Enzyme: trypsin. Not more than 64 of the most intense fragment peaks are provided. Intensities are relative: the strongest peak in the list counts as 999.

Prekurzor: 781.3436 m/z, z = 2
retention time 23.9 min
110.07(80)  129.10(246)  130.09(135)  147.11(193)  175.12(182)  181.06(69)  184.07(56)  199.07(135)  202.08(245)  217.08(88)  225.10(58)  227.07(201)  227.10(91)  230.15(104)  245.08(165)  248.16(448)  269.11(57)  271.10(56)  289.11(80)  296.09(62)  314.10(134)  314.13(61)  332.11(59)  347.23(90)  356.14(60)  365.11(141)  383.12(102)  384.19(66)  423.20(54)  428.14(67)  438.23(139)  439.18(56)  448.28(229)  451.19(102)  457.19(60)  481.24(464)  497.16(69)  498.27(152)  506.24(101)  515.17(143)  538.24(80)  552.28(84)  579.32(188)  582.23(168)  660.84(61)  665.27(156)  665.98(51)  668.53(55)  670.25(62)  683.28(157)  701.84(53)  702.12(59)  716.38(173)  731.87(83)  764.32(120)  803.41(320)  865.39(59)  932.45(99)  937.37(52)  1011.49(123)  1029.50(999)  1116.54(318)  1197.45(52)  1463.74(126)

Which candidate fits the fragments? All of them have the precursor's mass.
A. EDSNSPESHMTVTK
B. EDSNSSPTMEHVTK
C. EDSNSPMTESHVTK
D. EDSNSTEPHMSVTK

Answer: A
The number of matched b and y ions is 12 for A, 7 for B, 8 for C and 7 for D.

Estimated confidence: very high, 99%
Interpreted peaks: y1 (147.11), y2 (248.16), y3 (347.23), y4 (448.28), y5 (579.32), y6 (716.38), y7 (803.41), y8 (932.45), y9 (1029.50), y10 (1116.54), b2 (245.08), b3 (332.11), y1-H2O (129.10), y1-NH3 (130.09), y2-H2O (230.15), y9-H2O (1011.49), b2-H2O (227.07), b3-H2O (314.10), b4-H2O (428.14), b5-H2O (515.17), b11-H2O (1197.45), a2 (217.08), internal SN-H2O (184.07), internal SN (202.08), internal SH (225.10), internal PE (227.10), internal HM (269.11), internal SNS-H2O (271.10), internal SNS (289.11), internal SPE (314.13), internal SHM (356.14), internal PESH (451.19), internal SHMT (457.19), internal PESHM (582.23), internal PESHMT (683.28), Imm-H (110.07)